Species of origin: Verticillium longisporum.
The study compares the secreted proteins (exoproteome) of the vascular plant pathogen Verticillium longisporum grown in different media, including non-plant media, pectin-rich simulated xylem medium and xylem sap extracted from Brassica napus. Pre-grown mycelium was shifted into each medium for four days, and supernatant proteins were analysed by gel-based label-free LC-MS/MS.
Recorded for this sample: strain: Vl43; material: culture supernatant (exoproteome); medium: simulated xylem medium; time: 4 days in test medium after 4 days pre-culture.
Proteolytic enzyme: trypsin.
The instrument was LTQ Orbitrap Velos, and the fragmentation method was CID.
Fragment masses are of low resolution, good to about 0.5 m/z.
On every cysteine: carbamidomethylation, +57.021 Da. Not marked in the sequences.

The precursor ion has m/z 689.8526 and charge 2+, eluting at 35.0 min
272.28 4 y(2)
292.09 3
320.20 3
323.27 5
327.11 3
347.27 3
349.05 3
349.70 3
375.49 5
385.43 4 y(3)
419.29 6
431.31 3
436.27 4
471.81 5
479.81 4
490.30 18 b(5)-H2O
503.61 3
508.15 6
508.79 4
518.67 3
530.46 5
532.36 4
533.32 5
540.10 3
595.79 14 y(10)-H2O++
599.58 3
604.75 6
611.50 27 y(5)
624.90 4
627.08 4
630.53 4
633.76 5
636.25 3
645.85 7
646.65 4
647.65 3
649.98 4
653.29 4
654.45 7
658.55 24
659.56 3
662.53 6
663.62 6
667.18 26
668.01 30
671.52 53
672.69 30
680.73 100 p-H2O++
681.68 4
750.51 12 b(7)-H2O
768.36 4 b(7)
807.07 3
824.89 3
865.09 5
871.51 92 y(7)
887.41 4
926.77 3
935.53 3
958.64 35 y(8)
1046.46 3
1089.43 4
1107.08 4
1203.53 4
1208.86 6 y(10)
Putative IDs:
  VASYSPYPELPR	high
Mods: none
Formula: C64H95N15O19
Calculated monoisotopic mass: 1377.6929 Da
Error: -1.6 ppm
Matched intensity: 47%
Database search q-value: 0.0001
Precursor neutral mass: 1377.691 Da
Order not shown by the fragments: V1-A2, S3-Y4, P6-Y7, P8-E9, P11-R12